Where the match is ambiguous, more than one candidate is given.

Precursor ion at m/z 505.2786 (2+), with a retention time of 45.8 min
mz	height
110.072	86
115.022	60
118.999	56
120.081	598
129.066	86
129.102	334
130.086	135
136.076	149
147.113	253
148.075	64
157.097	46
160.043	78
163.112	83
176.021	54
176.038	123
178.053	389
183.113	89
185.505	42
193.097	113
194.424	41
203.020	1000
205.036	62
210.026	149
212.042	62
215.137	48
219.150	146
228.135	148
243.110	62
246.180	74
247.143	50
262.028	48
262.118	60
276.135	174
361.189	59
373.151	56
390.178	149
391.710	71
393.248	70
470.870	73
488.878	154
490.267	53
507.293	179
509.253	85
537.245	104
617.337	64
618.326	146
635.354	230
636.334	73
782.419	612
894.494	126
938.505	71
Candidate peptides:
* AGVFQNFVK [secure]
Calculated monoisotopic mass: 1008.5393 Da
Precursor mass error: +3.3 ppm
Cleavages seen: 8 of 8
Ions assigned: 147.113: y1; 246.180: y2; 393.248: y3; 507.293: y4; 635.354: y5; 782.419: y6; 391.710: y6²⁺; 938.505: y8; 129.066: b2; 228.135: b3; 129.102: y1-H2O; 130.086: y1-NH3; 490.267: y4-NH3; 618.326: y5-NH3; 361.189: internal NFV; 390.178: internal FQN; 537.245: internal FQNF; 120.081: imm(F)

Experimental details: enzyme=trypsin. Acquisition details: instrument Q Exactive, fragmentation HCD.